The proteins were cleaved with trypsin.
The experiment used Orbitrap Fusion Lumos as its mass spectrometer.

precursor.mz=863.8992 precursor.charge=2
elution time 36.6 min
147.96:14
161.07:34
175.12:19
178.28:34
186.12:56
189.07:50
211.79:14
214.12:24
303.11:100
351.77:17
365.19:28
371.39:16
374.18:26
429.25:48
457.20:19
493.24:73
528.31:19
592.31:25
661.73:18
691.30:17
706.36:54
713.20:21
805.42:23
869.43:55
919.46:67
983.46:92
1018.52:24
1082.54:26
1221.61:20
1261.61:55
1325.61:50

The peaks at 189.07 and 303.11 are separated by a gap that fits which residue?
A gap of 114.04 fits asparagine (N), residue mass 114.04.

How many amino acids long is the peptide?
The peptide is 16 residues long.

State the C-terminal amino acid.
It is lysine (K).

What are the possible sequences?
GMNVDQVNYNVGAM[+15.9949]AK
Conf.: 99%

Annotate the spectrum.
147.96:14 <?>
161.07:34 <a2>
175.12:19 <?>
178.28:34 <?>
186.12:56 <internal NV-CO>
189.07:50 <b2>
211.79:14 <?>
214.12:24 <internal NV>
303.11:100 <b3>
351.77:17 <?>
365.19:28 <y3>
371.39:16 <?>
374.18:26 <?>
429.25:48 <y5-CH4SO>
457.20:19 <internal NVDQ>
493.24:73 <y5>
528.31:19 <y6-CH4SO>
592.31:25 <y6>
661.73:18 <?>
691.30:17 <?>
706.36:54 <y7>
713.20:21 <?>
805.42:23 <y8-CH4SO>
869.43:55 <y8>
919.46:67 <y9-CH4SO>
983.46:92 <y9>
1018.52:24 <?>
1082.54:26 <?>
1221.61:20 <?>
1261.61:55 <y12-CH4SO>
1325.61:50 <y12>

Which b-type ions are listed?
b2 and b3.